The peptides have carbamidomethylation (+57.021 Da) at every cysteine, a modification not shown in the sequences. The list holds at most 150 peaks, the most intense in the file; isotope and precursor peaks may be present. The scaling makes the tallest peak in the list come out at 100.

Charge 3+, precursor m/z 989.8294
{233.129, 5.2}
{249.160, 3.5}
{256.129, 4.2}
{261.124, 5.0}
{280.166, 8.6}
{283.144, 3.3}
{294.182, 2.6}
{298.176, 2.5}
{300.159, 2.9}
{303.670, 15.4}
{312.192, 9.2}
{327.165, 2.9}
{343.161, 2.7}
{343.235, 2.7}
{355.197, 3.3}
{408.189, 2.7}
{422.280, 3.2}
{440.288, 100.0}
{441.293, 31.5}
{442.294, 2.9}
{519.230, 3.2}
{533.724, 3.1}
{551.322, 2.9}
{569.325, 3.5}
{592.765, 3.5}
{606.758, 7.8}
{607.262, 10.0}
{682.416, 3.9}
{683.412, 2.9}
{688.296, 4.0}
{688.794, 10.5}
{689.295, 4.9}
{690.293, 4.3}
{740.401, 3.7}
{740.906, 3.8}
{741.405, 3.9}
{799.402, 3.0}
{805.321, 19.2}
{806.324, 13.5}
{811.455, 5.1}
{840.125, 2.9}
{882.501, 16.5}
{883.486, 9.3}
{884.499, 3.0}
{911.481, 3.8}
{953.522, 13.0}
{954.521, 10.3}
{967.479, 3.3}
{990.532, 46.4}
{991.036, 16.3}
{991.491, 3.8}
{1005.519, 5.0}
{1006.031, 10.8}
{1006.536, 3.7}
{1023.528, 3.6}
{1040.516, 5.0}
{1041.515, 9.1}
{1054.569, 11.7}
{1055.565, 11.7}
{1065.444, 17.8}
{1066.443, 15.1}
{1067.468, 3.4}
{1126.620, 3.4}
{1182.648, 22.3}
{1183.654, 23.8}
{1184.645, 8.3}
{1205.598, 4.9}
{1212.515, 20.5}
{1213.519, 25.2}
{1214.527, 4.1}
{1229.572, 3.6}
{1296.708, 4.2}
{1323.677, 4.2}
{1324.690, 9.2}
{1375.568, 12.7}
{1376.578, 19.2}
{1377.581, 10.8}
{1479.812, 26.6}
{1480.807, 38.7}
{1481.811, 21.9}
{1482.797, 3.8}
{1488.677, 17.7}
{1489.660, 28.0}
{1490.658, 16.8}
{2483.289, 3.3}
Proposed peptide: GAHGFGYDPYFYLPSLGATAAELEPPVK
Probability correct: 0.99
Monoisotopic mass: 2966.4491 Da; Mass error: +5.8 ppm; Share of listed intensity explained: 66%; Backbone bonds with an ion: 14 of 27; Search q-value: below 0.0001; Measured neutral mass: 2966.466 Da; Order taken from the database: G1-D8, P9-Y10, P14-L16, G17-A18, P26-K28
Fragment matches:
ion	m/z
y3	343.235
y4	440.288
y5	569.325
y6	682.416
y7	811.455
y8	882.501
y9	953.522
y10	1054.569
y12	1182.648
y15	1479.812
y15++	740.401
b8	805.321
b10	1065.444
b11	1212.515
b11++	606.758
b12	1375.568
b12++	688.296
b13	1488.677
y4-H2O	422.280
y5-H2O	551.322
internal PY-CO	233.129
internal PY	261.124
internal LPS-H2O	280.166
internal PPV	294.182
internal LPS	298.176
internal PSLG	355.197
internal PYF	408.189
y4 M+1	441.293
y4 M+2	442.294
b11++ M+1	607.262
y15++ M+1	740.906
y15++ M+2	741.405
b8 M+1	806.324
y9 M+1	954.521
y10 M+1	1055.565
b10 M+1	1066.443
y12 M+1	1183.654
b11 M+1	1213.519
b11 M+2	1214.527
b12 M+1	1376.578
b12 M+2	1377.581
y15 M+1	1480.807
y15 M+2	1481.811

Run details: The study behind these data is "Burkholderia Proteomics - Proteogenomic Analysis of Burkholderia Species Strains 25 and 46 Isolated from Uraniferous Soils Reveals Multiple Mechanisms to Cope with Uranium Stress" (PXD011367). The sample under study is from Burkholderia sp. H5.7(2011). Recorded for this sample: strain: SRS-46; genome: SAMN08567954; material: cells; treatment: uranyl nitrate; dose: 1000 µM uranium; time: 1 day; medium: 4 M medium with 0.04% yeast extract. Proteins were proteolysed with trypsin. What were the spectra measured on? Q Exactive.